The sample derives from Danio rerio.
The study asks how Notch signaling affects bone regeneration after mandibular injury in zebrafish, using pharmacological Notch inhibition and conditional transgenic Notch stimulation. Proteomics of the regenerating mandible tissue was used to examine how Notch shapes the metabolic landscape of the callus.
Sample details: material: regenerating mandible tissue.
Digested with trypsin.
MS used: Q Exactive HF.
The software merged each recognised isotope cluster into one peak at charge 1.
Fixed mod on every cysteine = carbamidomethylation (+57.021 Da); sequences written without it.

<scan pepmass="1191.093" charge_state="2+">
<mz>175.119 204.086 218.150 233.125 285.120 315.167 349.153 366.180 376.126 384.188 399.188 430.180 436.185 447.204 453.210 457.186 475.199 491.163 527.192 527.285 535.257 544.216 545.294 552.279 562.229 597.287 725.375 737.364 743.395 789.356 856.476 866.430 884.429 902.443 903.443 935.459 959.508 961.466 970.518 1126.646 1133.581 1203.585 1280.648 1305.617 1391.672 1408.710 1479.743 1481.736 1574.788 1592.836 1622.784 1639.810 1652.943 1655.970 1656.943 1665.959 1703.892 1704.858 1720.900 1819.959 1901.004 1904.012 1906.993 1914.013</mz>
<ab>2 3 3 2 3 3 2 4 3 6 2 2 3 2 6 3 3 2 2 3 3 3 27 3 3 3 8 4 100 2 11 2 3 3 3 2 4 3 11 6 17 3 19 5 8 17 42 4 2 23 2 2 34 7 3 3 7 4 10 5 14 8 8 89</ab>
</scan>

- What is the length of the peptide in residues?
  It has 22 residues.

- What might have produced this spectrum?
  GSACVSVQIAQFYNIPTPTEAK
Certainty: firm
Not ruled out: none

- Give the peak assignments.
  {"y2 +AK": 218.150, "y5 +PTE": 545.294, "y7 +PT": 743.395, "y8 +I": 856.476, "y9 +N": 970.518, "y10 +Y": 1133.581, "y11 +F": 1280.648, "y12 +Q": 1408.710, "y13 +A": 1479.743, "y14 +I": 1592.836, "y15 +Q": 1720.900, "y16 +V": 1819.959, "y17 +S": 1906.993, "b4": 376.126, "b5 +V": 475.199, "b6 +S": 562.229, "b8 +VQ": 789.356, "b9 +I": 902.443, "y5-H2O": 527.285, "y7-H2O": 725.375, "y12-NH3": 1391.672, "b5-H2O": 457.186, "b6-H2O": 544.216, "b9-H2O": 884.429, "a5": 447.204, "internal SVQ": 315.167, "internal PTEA": 399.188, "internal PTPTEA": 597.287, "b9 13C": 903.443}

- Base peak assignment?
  m/z 743.395, ion y7, the last 7 residues (PTPTEAK), charge 1+.